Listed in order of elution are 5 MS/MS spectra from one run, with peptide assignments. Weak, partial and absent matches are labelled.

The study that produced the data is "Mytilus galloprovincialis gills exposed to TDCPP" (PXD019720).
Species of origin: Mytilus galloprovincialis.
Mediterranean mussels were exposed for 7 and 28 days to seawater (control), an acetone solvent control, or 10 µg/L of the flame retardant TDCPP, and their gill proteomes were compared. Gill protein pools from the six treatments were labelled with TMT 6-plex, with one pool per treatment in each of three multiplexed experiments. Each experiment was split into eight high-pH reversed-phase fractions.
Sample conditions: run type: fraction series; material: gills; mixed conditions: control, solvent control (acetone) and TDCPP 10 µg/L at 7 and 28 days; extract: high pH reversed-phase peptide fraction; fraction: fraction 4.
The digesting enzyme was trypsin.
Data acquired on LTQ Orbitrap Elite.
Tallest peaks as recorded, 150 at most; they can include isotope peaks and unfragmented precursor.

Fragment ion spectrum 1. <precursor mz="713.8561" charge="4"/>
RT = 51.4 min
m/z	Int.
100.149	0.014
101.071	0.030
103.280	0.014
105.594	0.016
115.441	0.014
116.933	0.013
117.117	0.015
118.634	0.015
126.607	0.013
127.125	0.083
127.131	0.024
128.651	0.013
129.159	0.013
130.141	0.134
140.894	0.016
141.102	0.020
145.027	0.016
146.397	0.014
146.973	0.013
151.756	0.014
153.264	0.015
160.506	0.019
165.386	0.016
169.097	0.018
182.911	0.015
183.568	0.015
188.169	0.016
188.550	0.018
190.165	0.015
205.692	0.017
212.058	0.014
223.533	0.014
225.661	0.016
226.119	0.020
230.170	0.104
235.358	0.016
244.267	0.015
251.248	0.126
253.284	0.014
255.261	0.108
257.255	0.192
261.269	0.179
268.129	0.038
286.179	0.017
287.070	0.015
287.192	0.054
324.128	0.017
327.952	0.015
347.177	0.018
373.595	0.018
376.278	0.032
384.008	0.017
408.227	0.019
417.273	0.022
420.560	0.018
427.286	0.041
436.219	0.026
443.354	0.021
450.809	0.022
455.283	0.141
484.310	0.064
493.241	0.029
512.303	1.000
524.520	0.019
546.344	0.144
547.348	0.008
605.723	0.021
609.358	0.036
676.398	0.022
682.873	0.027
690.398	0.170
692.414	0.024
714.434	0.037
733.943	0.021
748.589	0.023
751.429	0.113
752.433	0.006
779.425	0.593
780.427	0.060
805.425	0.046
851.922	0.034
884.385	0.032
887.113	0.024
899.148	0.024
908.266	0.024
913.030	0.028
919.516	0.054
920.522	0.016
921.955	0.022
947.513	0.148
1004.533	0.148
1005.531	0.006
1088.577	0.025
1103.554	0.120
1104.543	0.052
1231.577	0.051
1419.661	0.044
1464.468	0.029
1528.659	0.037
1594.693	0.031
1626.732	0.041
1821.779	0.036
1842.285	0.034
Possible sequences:
1. (tmt)-GPAGPP(ox)GPAGM(ox)QGEAGRP(ox)GQDGSP(ox)GK(tmt)	0.70
2. something unlisted	0.30
Ion assignments: y1 (376.278), y3 (546.344), y5 (690.398), y6 (805.425), y9 (1103.554), y10+++ (420.560), b1 (287.192), b3 (455.283), b4 (512.303), b5 (609.358), b7 (779.425), b9 (947.513), b10 (1004.533), a3 (427.286), a4 (484.310), a7 (751.429), a9 (919.516), internal PA-CO (141.102), internal PA (169.097), internal PAG (226.119), internal GPP(ox) (268.129), internal PAGPP(ox) (436.219), internal PAGPP(ox)G (493.241), Q immonium (101.071), cleaved tag (230.170), reporter (127.125), reporter (127.131), reporter (130.141), y3 isotope (547.348), a7 isotope (752.433), b7 isotope (780.427), a9 isotope (920.522), b10 isotope (1005.531)

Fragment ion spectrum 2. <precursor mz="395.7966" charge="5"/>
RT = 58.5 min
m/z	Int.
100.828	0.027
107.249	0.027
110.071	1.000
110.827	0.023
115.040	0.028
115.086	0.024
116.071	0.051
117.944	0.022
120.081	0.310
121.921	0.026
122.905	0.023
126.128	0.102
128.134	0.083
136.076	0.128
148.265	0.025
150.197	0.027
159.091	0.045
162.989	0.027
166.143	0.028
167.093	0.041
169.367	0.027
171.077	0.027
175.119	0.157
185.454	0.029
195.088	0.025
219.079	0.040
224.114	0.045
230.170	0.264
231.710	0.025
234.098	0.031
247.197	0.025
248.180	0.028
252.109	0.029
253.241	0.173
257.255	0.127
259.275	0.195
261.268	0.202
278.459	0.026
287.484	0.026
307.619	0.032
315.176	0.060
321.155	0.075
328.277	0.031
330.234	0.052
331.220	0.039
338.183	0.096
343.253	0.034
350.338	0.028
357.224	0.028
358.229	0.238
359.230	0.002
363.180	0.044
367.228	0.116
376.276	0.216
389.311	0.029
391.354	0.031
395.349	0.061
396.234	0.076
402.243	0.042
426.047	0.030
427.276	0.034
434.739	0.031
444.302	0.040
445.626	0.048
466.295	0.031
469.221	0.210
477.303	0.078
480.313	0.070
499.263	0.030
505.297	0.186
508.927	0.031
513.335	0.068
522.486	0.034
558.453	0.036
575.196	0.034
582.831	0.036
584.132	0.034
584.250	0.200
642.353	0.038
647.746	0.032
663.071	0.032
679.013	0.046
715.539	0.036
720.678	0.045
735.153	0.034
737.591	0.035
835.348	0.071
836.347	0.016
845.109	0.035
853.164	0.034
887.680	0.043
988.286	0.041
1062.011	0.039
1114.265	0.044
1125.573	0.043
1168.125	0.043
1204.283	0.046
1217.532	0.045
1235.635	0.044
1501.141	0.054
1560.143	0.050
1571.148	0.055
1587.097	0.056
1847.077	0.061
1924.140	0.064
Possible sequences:
1. (tmt)-QFHLNRN(deam)GGHDMYR	0.80
2. (tmt)-QFHLN(deam)RNGGHDMYR	0.10
Ion assignments (top candidate): y1 (175.119), y2 (338.183), y3 (469.221), y4 (584.250), y7 (835.348), b1 (358.229), b2 (505.297), b3 (642.353), y2-NH3 (321.155), a1 (330.234), a2 (477.303), internal GH-CO (167.093), internal GH (195.088), internal GGH (252.109), internal LNRN(deam) (499.263), H immonium (110.071), F immonium (120.081), Y immonium (136.076), cleaved tag (230.170), reporter (126.128), reporter (128.134), b1 isotope (359.230), y7 isotope (836.347)

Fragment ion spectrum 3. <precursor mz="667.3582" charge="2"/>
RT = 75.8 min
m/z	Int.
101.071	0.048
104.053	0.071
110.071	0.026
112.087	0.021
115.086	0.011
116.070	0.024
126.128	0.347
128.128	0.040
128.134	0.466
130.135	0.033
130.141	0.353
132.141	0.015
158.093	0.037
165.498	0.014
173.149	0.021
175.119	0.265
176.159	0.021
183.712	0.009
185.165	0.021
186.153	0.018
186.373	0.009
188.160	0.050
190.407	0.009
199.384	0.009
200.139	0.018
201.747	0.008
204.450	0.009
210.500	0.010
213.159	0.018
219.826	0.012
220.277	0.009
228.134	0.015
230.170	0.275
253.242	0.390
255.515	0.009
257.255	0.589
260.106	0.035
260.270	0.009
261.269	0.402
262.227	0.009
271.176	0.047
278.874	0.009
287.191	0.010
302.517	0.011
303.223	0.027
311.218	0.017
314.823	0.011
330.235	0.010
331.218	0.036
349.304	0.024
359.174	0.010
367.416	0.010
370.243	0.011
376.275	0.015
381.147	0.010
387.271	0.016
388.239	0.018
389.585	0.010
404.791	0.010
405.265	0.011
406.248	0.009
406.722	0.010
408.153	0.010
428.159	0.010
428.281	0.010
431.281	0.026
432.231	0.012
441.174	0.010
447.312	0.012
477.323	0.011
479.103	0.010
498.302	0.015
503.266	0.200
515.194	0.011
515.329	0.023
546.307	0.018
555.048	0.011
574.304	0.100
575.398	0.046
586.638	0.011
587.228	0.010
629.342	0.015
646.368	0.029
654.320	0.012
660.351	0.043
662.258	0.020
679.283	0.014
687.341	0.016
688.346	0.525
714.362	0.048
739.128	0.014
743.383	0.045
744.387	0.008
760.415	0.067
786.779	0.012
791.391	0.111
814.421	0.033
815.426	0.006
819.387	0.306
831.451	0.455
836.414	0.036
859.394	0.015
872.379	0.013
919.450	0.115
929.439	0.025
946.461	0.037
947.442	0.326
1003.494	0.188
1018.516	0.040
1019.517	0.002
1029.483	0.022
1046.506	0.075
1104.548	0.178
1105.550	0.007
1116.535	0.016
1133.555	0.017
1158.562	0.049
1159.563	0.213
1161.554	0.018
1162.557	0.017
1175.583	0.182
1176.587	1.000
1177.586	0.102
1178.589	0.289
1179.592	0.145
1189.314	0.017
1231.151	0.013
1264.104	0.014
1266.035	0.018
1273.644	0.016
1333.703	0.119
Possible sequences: unknown

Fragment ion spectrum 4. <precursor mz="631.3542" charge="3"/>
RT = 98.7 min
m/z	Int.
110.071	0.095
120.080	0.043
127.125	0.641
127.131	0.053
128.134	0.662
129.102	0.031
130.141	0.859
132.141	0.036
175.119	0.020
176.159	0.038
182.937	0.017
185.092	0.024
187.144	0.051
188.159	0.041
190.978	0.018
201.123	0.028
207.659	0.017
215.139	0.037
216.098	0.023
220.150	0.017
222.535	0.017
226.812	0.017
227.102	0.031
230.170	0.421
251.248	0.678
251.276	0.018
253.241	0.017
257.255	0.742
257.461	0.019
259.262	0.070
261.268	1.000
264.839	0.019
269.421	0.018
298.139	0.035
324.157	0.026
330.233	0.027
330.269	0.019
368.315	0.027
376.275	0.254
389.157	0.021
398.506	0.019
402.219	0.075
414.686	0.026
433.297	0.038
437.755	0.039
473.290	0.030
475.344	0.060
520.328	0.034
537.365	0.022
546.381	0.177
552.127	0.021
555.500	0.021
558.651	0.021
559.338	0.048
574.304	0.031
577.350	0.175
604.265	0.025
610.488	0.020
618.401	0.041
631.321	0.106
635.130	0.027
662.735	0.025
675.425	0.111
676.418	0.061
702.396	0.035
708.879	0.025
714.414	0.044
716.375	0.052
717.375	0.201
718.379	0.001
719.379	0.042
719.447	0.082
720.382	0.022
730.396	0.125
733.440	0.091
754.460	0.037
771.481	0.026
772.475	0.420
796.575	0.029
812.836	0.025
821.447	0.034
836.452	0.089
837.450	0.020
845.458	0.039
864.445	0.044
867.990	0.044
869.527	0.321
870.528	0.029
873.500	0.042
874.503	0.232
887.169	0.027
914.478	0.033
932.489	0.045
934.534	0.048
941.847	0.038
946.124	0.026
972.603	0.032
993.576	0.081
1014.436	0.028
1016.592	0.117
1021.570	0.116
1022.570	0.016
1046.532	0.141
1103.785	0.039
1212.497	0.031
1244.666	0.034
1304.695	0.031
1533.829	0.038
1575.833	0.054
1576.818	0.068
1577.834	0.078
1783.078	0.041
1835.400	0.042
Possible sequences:
1. (tmt)-TQN(deam)GVTTNIGVGSGK(tmt)	0.90
Ion assignments: y1 (376.275), y2 (433.297), y3 (520.328), y4 (577.350), y5 (676.418), y6 (733.440), b3 (574.304), b5 (730.396), b7 (932.489), b8 (1046.532), y4-H2O (559.338), y13-NH3++ (708.879), b7-H2O (914.478), a5 (702.396), cleaved tag (230.170), reporter (127.125), reporter (127.131), reporter (128.134), reporter (130.141)

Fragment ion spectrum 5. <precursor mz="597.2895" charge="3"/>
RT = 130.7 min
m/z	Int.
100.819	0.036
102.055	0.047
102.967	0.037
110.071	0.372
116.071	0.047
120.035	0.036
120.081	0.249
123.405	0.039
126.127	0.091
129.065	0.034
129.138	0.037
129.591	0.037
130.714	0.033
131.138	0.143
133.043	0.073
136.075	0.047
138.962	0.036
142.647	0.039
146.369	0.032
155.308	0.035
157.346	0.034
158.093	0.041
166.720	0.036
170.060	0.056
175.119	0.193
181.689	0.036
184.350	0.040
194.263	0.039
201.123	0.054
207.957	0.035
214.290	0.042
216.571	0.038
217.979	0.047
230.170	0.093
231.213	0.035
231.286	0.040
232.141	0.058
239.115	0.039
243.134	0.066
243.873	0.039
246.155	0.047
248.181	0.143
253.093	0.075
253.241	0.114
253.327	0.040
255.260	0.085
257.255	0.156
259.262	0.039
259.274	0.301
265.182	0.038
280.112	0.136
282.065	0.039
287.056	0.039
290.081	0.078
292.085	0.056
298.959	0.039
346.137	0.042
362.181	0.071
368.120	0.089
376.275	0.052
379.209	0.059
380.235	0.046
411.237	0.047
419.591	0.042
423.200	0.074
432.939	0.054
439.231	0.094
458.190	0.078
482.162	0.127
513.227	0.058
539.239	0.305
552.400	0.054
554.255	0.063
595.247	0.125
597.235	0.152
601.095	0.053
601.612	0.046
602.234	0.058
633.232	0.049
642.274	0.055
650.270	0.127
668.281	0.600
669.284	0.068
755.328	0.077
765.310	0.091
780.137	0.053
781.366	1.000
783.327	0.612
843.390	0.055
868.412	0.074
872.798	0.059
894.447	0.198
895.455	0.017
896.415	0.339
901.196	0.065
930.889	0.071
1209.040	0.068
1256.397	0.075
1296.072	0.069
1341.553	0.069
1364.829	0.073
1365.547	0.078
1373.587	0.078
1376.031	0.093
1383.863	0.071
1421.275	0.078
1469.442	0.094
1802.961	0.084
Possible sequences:
1. TSIHDDNLLLEC(cam)FGR	0.99
Ion assignments: y1 (175.119), y2 (232.141), y3 (379.209), y4 (539.239), y5 (668.281), y6 (781.366), y7 (894.447), b4 (439.231), b5 (554.255), b7 (783.327), b8 (896.415), y1-NH3 (158.093), y3-NH3 (362.181), y5-H2O (650.270), b7-H2O (765.310), a4 (411.237), a7 (755.328), a8 (868.412), internal SI (201.123), internal LE (243.134), internal HD (253.093), internal EC(cam) (290.081), internal HDD (368.120), internal DDNL (458.190), internal HDDN (482.162), E immonium (102.055), H immonium (110.071), F immonium (120.081), C(cam) immonium (133.043), reporter (126.127), reporter (129.138), reporter (131.138), y5 isotope (669.284), y7 isotope (895.455)